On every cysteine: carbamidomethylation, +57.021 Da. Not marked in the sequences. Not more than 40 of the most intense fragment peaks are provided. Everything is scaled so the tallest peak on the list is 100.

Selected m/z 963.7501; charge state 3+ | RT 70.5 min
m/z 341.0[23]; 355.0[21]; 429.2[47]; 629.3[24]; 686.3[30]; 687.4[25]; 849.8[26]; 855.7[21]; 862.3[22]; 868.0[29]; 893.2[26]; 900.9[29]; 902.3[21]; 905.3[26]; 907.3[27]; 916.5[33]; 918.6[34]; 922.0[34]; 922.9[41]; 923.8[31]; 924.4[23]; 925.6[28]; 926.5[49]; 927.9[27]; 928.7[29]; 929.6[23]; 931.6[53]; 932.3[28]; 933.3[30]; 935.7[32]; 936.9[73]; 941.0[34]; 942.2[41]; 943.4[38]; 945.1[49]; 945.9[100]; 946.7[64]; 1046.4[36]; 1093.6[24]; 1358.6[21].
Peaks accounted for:
629.3  y4
686.3  y5
849.8  y15-H2O(2+)
902.3  y16(2+)
922.0  b16(2+)
924.4  b7-NH3
945.9  y17(2+)
1046.4  y9
Candidate sequences:
- QVYEEEYGSSLEDDVVGDTSGYYQR with an M+1 precursor: good
Molecular formula: C124H178N30O50
Protein's organism: Homo sapiens
Stretches of unproven order: Q1-G8, S10-V16, G17-S20, Y22-R25

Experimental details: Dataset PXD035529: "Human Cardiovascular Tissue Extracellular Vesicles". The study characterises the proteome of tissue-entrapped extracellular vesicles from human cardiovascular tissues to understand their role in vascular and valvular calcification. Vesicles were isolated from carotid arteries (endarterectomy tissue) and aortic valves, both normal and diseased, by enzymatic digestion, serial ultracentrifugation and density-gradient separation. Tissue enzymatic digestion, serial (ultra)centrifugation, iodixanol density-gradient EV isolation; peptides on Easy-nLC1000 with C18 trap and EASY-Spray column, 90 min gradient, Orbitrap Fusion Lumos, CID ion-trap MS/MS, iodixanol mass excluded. Sample conditions: organism: Homo sapiens; material: aortic valve tissue extracellular vesicles. Proteolysis was carried out with trypsin. The mass spectrometer used was Orbitrap Fusion Lumos, with CID as the fragmentation method. Fragment m/z values are accurate only to about 0.5.